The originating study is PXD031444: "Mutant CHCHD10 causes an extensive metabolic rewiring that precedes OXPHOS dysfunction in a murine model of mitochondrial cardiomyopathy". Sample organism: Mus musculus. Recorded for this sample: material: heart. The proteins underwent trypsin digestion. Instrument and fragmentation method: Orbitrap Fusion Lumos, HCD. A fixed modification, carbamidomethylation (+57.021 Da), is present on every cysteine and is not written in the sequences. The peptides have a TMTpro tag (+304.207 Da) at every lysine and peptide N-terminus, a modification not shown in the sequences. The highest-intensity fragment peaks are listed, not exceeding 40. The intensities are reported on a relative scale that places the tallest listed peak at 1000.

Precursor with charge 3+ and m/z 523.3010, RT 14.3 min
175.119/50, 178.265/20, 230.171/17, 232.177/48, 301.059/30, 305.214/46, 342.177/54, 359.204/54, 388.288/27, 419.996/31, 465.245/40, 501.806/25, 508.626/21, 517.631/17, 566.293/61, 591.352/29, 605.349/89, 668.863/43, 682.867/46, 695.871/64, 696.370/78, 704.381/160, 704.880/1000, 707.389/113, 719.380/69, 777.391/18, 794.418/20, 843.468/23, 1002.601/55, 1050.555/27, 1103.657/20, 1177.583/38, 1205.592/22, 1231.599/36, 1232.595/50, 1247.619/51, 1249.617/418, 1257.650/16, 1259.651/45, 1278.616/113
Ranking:
  CTPNKPSR - near certain
Chemical formula: C54[13C]14H116N16[15N]4O19S
Bonds covered: 5 of 7
Protein match: Sarcoplasmic/endoplasmic reticulum calcium ATPase 2 (Atp2a2, O55143)
Location: 498-505
Species: Mus musculus
Order taken from the database: P3-N4, P6-S7
What each peak is: 175.119 (y1) | 305.214 (cleaved tag) | 342.177 (y3-NH3) | 359.204 (y3) | 465.245 (b1) | 501.806 (y6²⁺) | 517.631 (precursor-NH3³⁺) | 566.293 (b2) | 605.349 (b5²⁺) | 777.391 (b4) | 1002.601 (y6) | 1103.657 (y7)